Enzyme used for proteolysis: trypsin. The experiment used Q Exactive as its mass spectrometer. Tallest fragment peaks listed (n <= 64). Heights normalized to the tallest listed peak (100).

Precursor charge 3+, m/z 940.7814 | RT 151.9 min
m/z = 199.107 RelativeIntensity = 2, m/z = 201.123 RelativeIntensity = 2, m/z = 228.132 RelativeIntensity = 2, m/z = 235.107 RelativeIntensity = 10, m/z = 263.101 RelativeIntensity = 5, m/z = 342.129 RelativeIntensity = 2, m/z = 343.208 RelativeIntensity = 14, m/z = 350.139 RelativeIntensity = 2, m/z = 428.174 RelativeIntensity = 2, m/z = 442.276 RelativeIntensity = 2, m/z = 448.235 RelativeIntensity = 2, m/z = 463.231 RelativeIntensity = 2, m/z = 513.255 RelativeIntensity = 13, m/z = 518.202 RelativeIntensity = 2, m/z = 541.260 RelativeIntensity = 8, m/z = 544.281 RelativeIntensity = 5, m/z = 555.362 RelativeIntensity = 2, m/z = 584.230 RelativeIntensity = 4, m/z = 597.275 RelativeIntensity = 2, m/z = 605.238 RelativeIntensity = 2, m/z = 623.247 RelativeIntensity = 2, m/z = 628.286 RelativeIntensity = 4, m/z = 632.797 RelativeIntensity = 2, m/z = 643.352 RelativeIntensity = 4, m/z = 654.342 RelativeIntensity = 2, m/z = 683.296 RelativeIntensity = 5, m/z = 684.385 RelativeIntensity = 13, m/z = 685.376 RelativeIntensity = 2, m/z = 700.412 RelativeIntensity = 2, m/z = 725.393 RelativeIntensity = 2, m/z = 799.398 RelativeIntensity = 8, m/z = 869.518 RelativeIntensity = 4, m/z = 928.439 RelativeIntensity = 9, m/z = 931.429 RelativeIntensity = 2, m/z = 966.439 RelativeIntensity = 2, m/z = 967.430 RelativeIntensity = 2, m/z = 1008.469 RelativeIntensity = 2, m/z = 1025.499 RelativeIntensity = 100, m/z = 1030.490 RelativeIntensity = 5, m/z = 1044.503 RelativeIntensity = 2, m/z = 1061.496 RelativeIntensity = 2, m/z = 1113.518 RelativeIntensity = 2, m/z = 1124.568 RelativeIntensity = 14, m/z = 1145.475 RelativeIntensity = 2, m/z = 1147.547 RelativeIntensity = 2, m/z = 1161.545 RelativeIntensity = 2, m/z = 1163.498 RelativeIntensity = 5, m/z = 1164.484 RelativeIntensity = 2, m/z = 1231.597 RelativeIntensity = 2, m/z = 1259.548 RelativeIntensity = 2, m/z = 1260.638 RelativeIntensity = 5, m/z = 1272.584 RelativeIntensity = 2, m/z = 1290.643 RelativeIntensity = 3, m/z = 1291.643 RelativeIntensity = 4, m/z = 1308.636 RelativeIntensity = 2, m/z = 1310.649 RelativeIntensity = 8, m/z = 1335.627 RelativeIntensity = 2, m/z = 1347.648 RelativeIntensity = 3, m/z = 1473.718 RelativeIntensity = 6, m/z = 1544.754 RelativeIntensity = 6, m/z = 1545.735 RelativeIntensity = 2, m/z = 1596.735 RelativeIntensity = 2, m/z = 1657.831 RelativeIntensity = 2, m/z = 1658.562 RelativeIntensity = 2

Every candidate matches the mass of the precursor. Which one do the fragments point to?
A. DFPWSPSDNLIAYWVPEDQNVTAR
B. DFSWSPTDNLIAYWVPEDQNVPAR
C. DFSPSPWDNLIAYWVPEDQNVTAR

Chosen: B (DFSWSPTDNLIAYWVPEDQNVPAR).

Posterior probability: 0.99
Explained peaks: y3 at 343.208, y4 at 442.276, y6 at 684.385, y7 at 799.398, y8 at 928.439, y9 at 1025.499, y9 2+ at 513.255, y10 at 1124.568, y11 at 1310.649, y12 at 1473.718, y13 at 1544.754, y14 at 1657.831, b2 at 263.101, b3 at 350.139, b5 at 623.247, b10 at 1163.498, y9-NH3 at 1008.469, b4-H2O at 518.202, b5-H2O at 605.238, b10-H2O at 1145.475, b11-NH3 at 1259.548, a2 at 235.107, internal PT at 199.107, internal NL at 228.132, internal PED at 342.129, internal PTDN at 428.174, internal PTDNL at 541.260, internal PEDQN at 584.230, internal PTDNLI at 654.342, internal PEDQNV at 683.296